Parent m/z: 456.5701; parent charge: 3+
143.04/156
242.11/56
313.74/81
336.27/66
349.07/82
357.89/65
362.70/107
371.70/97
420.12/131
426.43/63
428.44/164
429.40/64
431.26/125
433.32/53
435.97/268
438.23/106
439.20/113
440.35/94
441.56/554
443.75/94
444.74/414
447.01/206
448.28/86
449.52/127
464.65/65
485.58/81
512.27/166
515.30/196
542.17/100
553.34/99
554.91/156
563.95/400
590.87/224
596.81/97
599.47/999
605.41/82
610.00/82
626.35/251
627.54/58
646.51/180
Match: [Carbamidomethyl]-IAKDEGANAFFK
Confidence: possible
Also possible: none
Peak labels:
143.04 → a1
242.11 → b2
313.74 → y5 2+
336.27 → b6 2+
349.07 → y6 2+
371.70 → b7 2+
433.32 → y8-H2O 2+
464.65 → b9 2+
512.27 → y4
563.95 → y10 2+
599.47 → y11 2+
626.35 → y5
627.54 → y5 M+1

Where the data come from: The sample originates from Mus musculus. Sample conditions: strain: C57BL/6J; material: soleus muscle; treatment: hindlimb unloading. Cleaved with trypsin. The mass spectrometer used for acquisition was LTQ Orbitrap Elite. Fragment m/z values are accurate only to about 0.5.